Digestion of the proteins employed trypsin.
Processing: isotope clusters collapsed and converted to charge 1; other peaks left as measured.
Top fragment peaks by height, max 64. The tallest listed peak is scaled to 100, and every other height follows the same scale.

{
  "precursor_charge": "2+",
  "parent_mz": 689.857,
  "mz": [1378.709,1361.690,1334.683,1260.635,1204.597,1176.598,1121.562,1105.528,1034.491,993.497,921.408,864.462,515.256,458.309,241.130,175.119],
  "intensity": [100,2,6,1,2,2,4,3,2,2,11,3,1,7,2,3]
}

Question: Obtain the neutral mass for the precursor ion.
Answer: That works out to 1377.699 Da: (m/z − 1.00728) × 2.

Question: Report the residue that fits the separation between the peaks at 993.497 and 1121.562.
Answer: Taking the difference yields 128.065, in agreement with glutamine (Q), residue mass 128.059.

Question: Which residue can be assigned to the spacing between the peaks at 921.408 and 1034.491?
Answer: Subtraction gives 113.083, which matches the residue mass of leucine or isoleucine (L/I) (113.084).

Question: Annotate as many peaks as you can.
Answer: [(175.119, "y1"), (458.309, "y4"), (864.462, "y7"), (993.497, "y8"), (1121.562, "y9"), (515.256, "b4"), (921.408, "b7"), (1034.491, "b8"), (1105.528, "b9"), (1204.597, "b10"), (1260.635, "y10-NH3"), (241.130, "b2-NH3"), (1176.598, "a10"), (1378.709, "parent")]

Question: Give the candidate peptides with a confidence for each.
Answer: {"TRQEYQDIAVR": "confident"}